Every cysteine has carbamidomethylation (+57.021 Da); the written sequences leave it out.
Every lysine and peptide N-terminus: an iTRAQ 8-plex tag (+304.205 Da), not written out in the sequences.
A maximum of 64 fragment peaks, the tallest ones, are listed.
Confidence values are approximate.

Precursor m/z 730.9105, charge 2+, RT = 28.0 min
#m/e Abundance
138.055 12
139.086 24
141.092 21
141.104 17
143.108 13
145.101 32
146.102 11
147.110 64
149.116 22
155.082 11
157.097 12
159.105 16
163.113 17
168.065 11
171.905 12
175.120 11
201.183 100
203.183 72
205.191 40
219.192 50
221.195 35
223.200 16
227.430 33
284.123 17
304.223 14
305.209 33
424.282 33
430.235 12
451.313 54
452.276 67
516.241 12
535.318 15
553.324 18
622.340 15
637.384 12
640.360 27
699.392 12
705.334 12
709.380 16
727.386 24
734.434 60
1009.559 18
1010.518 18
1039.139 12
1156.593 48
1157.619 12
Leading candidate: FTSSPGEK
Certainty: almost certain
Molecular formula: C51[13C]14H105N15[15N]2O20
Explained intensity: 34%
Cleavages seen: 6 of 7
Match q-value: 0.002
Residues whose order the peaks leave open: G6-E7
Ions assigned: 452.28 = b1+, 734.43 = y4+, 451.31 = y1+, 424.28 = a1+, 640.36 = b3+, 727.39 = b4+, 553.32 = b2+, 1010.52 = b7+, 1009.56 = y7+, 284.12 = internal PGE, 709.38 = b4-H2O+, 622.34 = b3-H2O+, 535.32 = b2-H2O+, 637.38 = y3+, 699.39 = a4+

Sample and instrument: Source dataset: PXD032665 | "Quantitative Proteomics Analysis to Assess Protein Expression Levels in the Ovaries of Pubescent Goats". The specimen is from Capra hircus. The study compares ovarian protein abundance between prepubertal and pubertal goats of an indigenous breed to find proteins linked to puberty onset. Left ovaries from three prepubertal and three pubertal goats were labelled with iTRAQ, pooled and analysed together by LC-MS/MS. Conditions of this sample: strain: Anhui white goat; material: ovary; itraq mix: prepubertal and pubertal ovaries. Proteins were subjected to digestion with trypsin. What were the spectra measured on? Q Exactive HF.